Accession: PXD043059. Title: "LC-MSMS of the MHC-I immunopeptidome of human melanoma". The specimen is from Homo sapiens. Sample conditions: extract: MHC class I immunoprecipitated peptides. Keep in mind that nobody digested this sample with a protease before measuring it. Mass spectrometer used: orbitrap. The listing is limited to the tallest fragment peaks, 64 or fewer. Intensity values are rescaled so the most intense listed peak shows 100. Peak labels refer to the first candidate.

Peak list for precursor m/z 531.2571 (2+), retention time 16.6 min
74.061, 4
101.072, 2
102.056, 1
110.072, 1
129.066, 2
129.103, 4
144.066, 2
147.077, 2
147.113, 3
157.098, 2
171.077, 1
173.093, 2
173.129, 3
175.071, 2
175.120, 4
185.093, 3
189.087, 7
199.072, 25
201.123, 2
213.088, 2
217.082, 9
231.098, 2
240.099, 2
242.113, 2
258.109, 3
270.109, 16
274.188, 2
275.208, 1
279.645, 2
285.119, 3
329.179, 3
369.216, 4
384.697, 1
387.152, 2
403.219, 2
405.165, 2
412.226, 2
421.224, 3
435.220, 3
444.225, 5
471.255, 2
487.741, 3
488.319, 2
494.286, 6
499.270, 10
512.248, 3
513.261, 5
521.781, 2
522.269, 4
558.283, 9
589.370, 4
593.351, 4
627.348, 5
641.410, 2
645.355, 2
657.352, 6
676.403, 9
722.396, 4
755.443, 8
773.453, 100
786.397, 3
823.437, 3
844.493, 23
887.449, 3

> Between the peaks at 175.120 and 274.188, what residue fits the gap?
The separation is 99.068, consistent with valine (V) at residue mass 99.068.

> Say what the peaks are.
[(175.120, "y1"), (274.188, "y2"), (421.224, "y3"), (558.283, "y4"), (279.645, "y4++"), (657.352, "y5"), (329.179, "y5++"), (786.397, "y6"), (887.449, "y7"), (444.225, "y7++"), (487.741, "y8++"), (175.071, "b2"), (405.165, "b4"), (494.286, "y4-CH4SO"), (593.351, "y5-CH4SO"), (722.396, "y6-CH4SO"), (384.697, "y6-H2O++"), (412.226, "y7-CH4SO++"), (435.220, "y7-H2O++"), (258.109, "b3-H2O"), (387.152, "b4-H2O"), (147.077, "a2"), (74.061, "immonium T"), (102.056, "immonium E"), (110.072, "immonium H")]

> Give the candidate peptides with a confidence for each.
SSTEVHM(ox)VR
Est. probability: 99%

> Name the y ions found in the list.
y1, y2, y3, y4, y5, y6, y7 and y8.

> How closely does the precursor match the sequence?
From the calculated m/z, 531.2558, an error of +2.4 ppm follows.